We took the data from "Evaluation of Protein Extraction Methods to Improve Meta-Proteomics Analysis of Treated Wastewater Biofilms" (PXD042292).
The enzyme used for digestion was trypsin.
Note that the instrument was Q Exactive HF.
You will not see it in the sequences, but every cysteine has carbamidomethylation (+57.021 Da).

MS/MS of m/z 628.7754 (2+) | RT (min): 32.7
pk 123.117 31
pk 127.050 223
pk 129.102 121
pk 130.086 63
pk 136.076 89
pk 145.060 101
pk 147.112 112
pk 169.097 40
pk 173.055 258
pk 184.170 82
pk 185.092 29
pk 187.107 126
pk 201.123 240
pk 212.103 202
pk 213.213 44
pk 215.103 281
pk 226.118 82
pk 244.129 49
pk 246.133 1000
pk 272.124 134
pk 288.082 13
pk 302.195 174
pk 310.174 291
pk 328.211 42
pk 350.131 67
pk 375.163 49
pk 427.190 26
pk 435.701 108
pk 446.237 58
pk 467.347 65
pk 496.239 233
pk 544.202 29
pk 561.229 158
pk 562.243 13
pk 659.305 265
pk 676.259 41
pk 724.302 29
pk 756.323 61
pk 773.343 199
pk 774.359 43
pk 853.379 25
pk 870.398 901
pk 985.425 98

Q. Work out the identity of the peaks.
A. 129.102 y1-18; 130.086 y1-17; 136.076 imm. Y; 145.060 a2; 147.112 y1; 173.055 b2; 187.107 int DV-28; 212.103 int PN; 215.103 int DV; 244.129 a3; 272.124 b3; 310.174 y2; 350.131 int YGE; 375.163 int PNY; 427.190 y7-17^2; 435.701 y7^2; 496.239 y4; 561.229 int PNYGE; 659.305 y5; 756.323 y6-17; 773.343 y6; 853.379 y7-17; 870.398 y7; 985.425 y8

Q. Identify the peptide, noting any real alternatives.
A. GDVDPNYGEYK
Estimated confidence: very high, 99%

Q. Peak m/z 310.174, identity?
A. At m/z 310.174 the ion is y2, which denotes the last 2 residues (YK), charge 1+.

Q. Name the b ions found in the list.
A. b2 and b3.

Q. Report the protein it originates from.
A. OmpA family protein (omp38, A0AAE8S0T6, Acinetobacter junii), residues 83 to 93.